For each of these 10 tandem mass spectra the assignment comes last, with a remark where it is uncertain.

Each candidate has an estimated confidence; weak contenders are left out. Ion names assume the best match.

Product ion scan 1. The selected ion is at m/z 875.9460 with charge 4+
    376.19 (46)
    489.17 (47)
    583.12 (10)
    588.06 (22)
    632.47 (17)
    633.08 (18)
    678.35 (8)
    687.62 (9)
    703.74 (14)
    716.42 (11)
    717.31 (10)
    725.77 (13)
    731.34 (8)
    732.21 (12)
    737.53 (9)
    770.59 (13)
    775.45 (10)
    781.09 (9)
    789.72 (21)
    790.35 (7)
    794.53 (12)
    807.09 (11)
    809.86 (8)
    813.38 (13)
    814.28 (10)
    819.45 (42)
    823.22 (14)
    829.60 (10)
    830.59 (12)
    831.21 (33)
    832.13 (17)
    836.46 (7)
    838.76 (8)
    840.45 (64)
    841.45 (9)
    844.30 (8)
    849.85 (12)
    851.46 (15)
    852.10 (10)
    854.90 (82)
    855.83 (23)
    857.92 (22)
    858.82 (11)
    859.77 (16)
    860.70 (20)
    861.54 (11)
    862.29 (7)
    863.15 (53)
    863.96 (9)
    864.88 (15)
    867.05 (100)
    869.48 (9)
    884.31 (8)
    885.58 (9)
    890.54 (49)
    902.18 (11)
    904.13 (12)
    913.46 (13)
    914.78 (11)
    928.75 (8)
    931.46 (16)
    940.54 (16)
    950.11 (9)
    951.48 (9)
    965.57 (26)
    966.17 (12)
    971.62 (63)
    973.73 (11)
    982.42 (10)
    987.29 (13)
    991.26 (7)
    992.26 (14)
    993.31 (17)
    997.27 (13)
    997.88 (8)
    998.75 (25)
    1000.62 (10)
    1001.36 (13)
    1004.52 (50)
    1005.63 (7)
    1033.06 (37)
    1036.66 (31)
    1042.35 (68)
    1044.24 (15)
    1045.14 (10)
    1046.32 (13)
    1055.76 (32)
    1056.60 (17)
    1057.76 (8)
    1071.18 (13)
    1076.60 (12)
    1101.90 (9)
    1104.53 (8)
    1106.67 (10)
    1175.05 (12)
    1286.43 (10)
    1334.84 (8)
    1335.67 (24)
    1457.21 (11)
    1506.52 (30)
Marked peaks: no ion series assigned
Candidate: no peptide assigned
Precursor neutral mass: 3499.755 Da

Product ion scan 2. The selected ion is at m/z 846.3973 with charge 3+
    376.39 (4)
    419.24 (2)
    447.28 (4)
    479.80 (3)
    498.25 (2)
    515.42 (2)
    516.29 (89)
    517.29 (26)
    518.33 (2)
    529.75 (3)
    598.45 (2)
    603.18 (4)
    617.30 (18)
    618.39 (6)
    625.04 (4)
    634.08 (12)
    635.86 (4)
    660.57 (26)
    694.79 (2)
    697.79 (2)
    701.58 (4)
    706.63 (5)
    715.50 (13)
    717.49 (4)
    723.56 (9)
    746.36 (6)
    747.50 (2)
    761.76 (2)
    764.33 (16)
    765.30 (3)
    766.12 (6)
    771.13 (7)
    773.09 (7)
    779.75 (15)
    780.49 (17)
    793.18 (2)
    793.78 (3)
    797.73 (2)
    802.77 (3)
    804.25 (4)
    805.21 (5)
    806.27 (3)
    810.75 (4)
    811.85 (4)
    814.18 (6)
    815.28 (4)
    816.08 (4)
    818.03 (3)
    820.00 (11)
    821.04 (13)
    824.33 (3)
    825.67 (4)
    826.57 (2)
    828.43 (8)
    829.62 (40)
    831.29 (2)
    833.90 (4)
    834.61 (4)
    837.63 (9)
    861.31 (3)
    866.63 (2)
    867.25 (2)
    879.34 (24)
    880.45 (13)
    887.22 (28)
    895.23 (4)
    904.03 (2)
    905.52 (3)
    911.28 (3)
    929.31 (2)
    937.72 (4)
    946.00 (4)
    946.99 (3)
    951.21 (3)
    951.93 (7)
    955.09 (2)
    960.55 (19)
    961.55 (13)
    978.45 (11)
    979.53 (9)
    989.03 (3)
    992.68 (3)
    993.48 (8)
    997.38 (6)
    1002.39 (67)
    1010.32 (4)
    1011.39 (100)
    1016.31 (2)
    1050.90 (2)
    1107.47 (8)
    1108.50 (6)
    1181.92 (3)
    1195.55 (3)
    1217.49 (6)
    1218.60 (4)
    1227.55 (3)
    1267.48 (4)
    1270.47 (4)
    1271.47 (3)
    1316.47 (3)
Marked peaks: no ion series assigned
Candidate: unknown
Precursor neutral mass: 2536.170 Da

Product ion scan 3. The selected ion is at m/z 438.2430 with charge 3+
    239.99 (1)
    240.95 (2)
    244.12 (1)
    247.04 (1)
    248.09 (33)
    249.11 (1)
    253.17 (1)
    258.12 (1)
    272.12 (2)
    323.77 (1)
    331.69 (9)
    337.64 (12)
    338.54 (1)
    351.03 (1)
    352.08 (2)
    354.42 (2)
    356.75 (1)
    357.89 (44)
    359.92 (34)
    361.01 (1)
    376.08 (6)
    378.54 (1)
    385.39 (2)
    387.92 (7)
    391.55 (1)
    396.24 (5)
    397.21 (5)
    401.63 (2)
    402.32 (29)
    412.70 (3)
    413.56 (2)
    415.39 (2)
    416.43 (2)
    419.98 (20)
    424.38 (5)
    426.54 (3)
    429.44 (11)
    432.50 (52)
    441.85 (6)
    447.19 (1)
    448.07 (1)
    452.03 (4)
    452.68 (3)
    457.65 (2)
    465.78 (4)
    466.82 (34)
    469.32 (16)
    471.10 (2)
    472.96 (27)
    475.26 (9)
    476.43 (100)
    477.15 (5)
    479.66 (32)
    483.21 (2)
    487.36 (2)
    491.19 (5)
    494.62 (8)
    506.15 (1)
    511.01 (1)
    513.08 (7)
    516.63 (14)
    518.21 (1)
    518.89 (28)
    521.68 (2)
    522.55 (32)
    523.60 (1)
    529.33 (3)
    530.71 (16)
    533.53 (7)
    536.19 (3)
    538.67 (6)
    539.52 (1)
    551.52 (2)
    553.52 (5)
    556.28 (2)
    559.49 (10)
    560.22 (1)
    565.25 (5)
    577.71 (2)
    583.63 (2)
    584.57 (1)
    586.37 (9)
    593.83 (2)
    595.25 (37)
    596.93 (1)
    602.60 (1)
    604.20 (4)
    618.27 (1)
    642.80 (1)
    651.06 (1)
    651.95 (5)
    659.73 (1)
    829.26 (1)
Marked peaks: no ion series assigned
Candidate: no reliable match
Precursor neutral mass: 1311.707 Da

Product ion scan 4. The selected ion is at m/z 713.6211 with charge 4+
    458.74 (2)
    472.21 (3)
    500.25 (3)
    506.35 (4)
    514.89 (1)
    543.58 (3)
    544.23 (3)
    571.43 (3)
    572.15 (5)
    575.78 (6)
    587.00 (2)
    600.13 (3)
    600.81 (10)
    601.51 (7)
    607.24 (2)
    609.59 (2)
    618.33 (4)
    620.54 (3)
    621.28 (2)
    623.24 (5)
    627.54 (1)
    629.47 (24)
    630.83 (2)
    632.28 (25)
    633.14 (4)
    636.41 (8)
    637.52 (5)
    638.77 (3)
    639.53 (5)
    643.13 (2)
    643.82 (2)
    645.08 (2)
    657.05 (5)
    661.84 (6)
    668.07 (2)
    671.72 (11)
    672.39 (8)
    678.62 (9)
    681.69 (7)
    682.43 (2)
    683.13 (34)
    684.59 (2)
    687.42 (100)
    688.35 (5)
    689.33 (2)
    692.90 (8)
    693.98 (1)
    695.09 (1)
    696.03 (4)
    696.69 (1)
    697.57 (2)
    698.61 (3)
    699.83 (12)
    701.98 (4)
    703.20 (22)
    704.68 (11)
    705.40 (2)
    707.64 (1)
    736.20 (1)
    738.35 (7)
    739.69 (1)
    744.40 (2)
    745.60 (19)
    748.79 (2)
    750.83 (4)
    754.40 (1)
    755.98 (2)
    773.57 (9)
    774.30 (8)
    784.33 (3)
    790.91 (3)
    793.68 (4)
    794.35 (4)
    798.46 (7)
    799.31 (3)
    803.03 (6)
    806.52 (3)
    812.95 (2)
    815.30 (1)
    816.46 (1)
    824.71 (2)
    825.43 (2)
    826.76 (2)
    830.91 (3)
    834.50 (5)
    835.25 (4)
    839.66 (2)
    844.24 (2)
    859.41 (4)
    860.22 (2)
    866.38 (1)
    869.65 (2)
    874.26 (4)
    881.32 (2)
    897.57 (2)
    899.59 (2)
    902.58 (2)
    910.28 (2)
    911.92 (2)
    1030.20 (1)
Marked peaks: no ion series assigned
Candidate: not identified
Precursor neutral mass: 2850.455 Da

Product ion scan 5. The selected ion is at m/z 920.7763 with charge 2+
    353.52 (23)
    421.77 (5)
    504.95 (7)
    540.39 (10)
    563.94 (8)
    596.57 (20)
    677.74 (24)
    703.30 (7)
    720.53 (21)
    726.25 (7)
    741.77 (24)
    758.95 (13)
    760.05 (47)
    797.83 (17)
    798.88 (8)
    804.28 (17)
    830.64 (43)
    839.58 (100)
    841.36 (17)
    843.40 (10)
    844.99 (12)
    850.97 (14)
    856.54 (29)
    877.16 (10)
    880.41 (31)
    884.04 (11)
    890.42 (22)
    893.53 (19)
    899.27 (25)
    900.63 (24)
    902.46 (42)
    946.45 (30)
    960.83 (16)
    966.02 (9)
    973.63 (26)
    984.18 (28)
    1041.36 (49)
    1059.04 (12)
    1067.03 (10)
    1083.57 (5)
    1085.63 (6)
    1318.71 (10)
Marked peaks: no ion series assigned
Candidate: no reliable match
Precursor neutral mass: 1839.538 Da

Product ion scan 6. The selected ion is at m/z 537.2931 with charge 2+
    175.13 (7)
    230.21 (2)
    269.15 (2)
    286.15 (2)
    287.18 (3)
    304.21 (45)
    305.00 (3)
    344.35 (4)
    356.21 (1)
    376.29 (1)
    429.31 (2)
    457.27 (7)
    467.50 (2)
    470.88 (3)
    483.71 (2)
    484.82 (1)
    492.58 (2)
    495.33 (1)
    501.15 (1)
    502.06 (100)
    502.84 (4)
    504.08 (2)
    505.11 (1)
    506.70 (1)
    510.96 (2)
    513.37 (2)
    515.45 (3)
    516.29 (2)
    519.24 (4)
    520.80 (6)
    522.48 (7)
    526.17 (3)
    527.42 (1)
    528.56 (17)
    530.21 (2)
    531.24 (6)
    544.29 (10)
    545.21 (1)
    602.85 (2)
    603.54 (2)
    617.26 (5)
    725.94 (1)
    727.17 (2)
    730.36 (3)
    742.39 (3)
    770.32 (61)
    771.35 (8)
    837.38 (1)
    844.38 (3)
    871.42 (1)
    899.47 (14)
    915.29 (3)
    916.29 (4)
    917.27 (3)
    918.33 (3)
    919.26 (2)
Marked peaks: 175.13 -> y1+; 304.21 -> y2+; 617.26 -> y5+; 730.36 -> y6+; 457.27 -> b2+; 544.29 -> b3+; 770.32 -> b5+; 899.47 -> b6+; 287.18 -> y2-NH3+; 429.31 -> a2+; 742.39 -> a5+; 528.56 -> parent-H2O++; 545.21 -> b3+ isotope; 771.35 -> b5+ isotope
Candidate: [TMT6plex]-NISPEER
Confidence: tentative, 55%
Other contenders: n/a
Precursor neutral mass: 1072.572 Da

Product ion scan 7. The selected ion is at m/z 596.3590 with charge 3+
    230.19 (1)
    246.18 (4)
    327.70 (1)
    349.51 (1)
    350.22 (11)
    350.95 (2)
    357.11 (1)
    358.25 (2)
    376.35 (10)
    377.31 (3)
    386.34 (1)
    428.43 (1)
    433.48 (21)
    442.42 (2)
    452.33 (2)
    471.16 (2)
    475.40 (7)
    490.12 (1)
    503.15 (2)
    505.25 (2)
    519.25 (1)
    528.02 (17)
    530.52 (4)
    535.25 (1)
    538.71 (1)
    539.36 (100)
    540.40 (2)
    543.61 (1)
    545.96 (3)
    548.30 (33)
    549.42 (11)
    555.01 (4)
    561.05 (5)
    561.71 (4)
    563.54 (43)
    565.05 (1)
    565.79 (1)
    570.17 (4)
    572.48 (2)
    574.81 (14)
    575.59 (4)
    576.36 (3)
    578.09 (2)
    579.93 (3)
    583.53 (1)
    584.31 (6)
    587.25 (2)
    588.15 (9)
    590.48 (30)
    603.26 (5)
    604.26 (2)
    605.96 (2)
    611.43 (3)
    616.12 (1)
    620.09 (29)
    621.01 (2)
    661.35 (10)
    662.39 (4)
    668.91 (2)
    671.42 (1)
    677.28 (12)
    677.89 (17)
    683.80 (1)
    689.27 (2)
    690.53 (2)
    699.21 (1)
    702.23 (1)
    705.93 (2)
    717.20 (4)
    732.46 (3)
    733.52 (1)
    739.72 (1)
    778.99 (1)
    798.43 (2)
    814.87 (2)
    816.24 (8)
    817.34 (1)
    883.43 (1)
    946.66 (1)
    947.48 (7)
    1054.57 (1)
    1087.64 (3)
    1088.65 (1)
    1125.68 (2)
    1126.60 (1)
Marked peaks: no ion series assigned
Candidate: unidentified
Precursor neutral mass: 1786.055 Da

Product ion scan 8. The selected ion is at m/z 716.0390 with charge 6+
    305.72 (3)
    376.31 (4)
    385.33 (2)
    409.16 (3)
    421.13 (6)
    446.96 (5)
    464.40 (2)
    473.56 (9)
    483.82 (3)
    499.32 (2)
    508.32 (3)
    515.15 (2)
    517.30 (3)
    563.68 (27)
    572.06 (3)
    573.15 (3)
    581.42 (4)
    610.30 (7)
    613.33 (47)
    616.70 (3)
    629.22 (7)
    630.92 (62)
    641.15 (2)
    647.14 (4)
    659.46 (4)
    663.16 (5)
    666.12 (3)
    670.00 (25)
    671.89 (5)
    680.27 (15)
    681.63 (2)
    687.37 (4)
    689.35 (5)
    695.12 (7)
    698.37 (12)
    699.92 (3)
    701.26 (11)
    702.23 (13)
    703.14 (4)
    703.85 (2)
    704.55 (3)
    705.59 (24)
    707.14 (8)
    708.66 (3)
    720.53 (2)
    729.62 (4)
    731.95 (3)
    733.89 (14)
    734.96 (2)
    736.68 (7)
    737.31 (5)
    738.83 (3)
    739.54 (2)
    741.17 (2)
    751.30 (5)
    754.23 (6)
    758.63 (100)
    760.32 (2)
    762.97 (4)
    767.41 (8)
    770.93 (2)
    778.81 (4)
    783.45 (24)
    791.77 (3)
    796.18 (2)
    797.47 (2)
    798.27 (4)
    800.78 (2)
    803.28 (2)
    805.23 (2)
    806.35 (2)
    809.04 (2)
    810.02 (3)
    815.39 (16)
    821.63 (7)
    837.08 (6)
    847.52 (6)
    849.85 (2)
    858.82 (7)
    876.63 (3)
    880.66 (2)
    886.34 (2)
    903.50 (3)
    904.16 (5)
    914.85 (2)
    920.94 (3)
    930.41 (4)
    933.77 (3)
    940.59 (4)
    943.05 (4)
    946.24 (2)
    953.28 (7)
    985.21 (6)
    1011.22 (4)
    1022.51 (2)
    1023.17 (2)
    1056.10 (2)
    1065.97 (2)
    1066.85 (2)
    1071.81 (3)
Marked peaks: no ion series assigned
Candidate: not identified
Precursor neutral mass: 4290.190 Da

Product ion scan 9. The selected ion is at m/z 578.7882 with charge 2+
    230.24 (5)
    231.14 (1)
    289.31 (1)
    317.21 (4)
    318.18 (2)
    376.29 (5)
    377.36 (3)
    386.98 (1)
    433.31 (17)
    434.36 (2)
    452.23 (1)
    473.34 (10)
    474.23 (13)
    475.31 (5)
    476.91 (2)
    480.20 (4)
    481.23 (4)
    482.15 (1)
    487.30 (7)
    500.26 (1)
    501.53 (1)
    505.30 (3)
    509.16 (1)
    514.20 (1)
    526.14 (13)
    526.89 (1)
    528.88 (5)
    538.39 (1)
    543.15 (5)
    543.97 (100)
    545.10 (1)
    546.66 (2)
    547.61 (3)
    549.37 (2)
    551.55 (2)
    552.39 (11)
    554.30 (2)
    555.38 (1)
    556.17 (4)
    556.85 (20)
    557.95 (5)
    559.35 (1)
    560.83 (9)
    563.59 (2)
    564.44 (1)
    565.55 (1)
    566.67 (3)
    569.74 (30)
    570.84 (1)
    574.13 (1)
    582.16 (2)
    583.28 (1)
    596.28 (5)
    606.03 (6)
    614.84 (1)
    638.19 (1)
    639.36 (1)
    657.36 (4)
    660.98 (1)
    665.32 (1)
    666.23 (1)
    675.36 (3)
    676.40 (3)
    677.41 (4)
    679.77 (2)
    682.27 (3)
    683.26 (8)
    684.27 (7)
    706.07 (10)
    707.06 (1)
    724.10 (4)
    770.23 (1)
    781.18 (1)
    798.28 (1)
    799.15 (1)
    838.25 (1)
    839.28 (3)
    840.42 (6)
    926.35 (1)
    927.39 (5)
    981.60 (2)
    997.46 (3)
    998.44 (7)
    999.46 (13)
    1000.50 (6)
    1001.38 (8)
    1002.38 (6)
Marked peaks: 376.29 -> y1+; 433.31 -> y2+; 596.28 -> y3+; 683.26 -> y4+; 474.23 -> b4+; 543.15 -> b5-H2O+; 230.24 -> a2+; 569.74 -> parent-H2O++; 434.36 -> y2+ isotope; 475.31 -> b4+ isotope
Candidate: [Acetyl]-SQESSYGK[TMT6plex]
Confidence: fair, 65%
Other contenders: n/a
Precursor neutral mass: 1155.562 Da

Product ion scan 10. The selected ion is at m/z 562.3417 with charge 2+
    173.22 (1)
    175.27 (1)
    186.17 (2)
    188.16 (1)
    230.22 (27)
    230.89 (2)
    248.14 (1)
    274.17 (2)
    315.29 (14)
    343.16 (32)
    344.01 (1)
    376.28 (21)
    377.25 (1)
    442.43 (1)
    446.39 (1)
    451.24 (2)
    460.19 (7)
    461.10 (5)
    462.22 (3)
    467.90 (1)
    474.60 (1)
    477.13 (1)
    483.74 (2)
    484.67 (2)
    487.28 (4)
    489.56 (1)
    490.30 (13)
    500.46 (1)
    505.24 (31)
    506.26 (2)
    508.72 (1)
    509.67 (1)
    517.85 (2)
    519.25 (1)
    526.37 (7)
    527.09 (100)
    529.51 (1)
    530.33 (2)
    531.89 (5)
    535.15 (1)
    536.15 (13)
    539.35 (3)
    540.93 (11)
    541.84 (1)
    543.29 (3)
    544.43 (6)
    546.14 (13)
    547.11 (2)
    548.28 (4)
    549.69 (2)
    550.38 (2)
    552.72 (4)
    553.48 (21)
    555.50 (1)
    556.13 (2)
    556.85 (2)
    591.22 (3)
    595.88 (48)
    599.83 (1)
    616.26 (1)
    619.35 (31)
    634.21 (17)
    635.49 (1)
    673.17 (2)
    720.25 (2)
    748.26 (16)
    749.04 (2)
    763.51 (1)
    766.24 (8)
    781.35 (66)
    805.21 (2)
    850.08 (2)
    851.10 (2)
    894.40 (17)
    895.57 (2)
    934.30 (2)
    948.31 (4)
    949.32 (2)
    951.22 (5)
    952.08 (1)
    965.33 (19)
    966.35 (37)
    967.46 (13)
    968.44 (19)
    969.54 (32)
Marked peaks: no ion series assigned
Candidate: unidentified
Precursor neutral mass: 1122.669 Da

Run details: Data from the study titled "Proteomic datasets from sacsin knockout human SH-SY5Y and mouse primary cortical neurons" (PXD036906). Origin (species): Mus musculus. The proteins had been digested by trypsin. Fragmentation mode: CID. Low-resolution MS/MS; allow 0.5 m/z on fragment masses.